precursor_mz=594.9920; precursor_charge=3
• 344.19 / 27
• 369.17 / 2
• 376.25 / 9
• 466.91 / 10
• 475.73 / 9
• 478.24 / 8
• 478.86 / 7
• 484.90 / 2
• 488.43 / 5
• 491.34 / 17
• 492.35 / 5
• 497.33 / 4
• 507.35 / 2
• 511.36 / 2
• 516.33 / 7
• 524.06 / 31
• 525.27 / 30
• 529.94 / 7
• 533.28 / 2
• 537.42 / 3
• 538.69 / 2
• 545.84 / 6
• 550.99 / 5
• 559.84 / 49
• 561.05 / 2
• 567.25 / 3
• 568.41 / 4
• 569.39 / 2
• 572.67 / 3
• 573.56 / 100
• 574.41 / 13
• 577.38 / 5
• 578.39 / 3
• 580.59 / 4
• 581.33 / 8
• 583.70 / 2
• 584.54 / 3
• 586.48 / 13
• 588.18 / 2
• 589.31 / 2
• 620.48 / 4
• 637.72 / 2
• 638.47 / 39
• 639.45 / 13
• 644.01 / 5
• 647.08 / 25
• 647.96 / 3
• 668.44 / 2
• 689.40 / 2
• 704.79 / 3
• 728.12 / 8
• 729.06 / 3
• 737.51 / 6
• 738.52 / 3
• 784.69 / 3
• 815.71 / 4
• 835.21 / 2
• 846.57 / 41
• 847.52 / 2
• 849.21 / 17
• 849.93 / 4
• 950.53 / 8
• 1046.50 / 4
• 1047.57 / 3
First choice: [+229.1629]-LC[+57.0215]ALQC[+57.0215]AVFDK[+229.1629] (prob. 0.99)
PTMs: a TMT 6/10/11-plex tag on the N-terminus, carbamidomethylation on C2, carbamidomethylation on C6 and a TMT 6/10/11-plex tag on K11
Molecular formula: C73[13C]8H133N17[15N]2O21S2
Explained intensity: 45%
Cleavages seen: 5 of 10
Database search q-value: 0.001
Taxon: Homo sapiens
Precursor neutral mass: 1781.954 Da
Assigned peaks: 573.56 b8++ | 638.47 y3+ | 524.06 b7++ | 647.08 b9++ | 491.34 y2+ | 639.45 y3+ isotope | 376.25 y1+ | 475.73 y6-H2O++ | 950.53 y6-H2O+ | 737.51 y4+ | 492.35 y2+ isotope | 488.43 b6++ | 620.48 y3-H2O+ | 1046.50 b7+ | 1047.57 b7+ isotope | 738.52 y4+ isotope

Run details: Derived from Homo sapiens. Protein cleavage by trypsin. Note that the data were acquired on Orbitrap Fusion Lumos with CID fragmentation. MS2 resolution: low (0.5 m/z tolerance).